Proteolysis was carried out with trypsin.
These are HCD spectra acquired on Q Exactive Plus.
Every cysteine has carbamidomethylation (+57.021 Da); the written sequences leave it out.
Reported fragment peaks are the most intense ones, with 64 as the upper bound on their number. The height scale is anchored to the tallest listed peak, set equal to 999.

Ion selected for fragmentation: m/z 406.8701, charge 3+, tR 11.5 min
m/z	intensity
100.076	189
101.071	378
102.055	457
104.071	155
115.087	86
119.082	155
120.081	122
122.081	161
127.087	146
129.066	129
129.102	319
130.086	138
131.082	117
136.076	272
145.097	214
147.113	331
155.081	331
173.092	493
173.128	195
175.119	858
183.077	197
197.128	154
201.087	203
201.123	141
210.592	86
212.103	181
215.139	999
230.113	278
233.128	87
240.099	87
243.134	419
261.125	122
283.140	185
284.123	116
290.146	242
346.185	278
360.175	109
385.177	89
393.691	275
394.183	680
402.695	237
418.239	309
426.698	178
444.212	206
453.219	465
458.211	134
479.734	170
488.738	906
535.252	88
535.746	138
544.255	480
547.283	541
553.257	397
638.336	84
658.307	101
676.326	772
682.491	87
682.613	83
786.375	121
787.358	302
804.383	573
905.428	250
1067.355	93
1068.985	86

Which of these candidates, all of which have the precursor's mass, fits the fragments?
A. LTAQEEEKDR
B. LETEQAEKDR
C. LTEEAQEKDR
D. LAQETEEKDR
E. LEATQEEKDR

Final answer: E, LEATQEEKDR.

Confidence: 99%
Peak annotations: a2 at 215.14 | y8++ at 488.74 | y1 at 175.12 | y5 at 676.33 | y6-NH3++ at 394.18 | y6 at 804.38 | y4 at 547.28 | AT internal at 173.09 | y9-H2O++ at 544.26 | y7++ at 453.22 | immonium E at 102.06 | b2 at 243.13 | y9++ at 553.26 | immonium Q at 101.07 | AT-H2O internal at 155.08 | y3 at 418.24 | y6-NH3 at 787.36 | TQ internal at 230.11 | y6-H2O++ at 393.69 | y7 at 905.43 | y2 at 290.15 | y6++ at 402.70 | AT-CO internal at 145.10 | y7-H2O++ at 444.21 | EA internal at 201.09 | EA-H2O internal at 183.08 | TQ-H2O internal at 212.10 | y8-H2O++ at 479.73 | y6-H2O at 786.38